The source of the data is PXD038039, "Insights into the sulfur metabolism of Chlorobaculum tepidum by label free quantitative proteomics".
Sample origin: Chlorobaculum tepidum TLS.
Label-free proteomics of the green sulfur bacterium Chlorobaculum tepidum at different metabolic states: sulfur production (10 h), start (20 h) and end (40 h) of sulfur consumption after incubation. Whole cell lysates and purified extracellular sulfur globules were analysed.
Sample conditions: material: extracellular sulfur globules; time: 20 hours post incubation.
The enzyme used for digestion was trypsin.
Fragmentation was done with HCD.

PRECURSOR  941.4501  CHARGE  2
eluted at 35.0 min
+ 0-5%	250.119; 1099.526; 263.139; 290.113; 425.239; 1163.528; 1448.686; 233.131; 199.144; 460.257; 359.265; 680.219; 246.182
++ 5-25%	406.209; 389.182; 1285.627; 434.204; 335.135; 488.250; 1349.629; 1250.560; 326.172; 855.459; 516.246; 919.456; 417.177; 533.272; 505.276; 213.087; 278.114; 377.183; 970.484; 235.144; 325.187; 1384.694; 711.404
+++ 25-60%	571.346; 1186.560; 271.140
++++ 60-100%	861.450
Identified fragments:
246.182	y2 +VK
359.265	y3 +I
571.346	y5 +PD
919.456	y9
1163.528	y11 +ED
1250.560	y12 +S
1349.629	y13 +V
1448.686	y14 +V
271.140	b3 +VGN
434.204	b4 +Y
533.272	b5 +V
711.404	y7-CH4SO
855.459	y9-CH4SO
970.484	y10-CH4SO
1099.526	y11-CH4SO
1186.560	y12-CH4SO
1285.627	y13-CH4SO
1384.694	y14-CH4SO
417.177	b4-NH3
516.246	b5-NH3
406.209	a4
505.276	a5
326.172	int(PDI)
335.135	int(GNY)
377.183	int(NYV)
425.239	int(PDIV)
Sequence: VGNYVVSEDGSGM[Oxidation]PDIVK
Reliability: 0.99
Molecular formula: C80H128N20O30S; Monoisotopic mass: 1880.8826 Da; Explained intensity: 60%; Bond coverage: 9 of 17; Observed mass: 1880.886 Da; Residues whose order the peaks leave open: V1-N3, E8-D9, G10-M13, P14-D15, V17-K18